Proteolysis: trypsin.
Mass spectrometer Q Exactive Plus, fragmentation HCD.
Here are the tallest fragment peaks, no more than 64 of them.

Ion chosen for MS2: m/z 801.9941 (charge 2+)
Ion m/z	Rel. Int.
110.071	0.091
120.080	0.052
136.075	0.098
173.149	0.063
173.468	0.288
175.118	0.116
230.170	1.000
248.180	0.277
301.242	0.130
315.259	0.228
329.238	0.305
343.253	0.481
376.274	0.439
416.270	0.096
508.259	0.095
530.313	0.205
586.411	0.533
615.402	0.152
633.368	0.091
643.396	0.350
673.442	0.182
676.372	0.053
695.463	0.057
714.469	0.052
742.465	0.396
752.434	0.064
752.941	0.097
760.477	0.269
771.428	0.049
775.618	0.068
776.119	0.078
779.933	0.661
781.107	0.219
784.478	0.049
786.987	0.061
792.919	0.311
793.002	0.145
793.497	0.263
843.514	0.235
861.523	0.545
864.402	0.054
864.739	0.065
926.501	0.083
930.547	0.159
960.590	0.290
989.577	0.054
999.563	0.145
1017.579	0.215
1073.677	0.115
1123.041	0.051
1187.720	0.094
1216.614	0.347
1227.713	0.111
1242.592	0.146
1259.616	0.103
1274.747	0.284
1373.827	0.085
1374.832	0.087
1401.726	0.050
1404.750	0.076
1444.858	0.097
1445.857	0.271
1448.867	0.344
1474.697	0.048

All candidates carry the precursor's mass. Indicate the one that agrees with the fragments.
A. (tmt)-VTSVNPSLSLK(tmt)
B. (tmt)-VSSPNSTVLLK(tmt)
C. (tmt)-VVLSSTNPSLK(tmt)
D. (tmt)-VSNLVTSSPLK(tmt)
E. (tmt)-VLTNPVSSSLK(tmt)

D, (tmt)-VSNLVTSSPLK(tmt).

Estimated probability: 99%
Ions assigned:
- y1, 376.274
- y3, 586.411
- y4, 673.442
- y5, 760.477
- y6, 861.523
- y7, 960.590
- y8, 1073.677
- y9, 1187.720
- y10, 1274.747
- b1, 329.238
- b2, 416.270
- b3, 530.313
- b4, 643.396
- b5, 742.465
- b6, 843.514
- b7, 930.547
- b8, 1017.579
- b10, 1227.713
- b8-H2O, 999.563
- a1, 301.242
- a4, 615.402
- a5, 714.469
- a8, 989.577
- intact tag, 230.170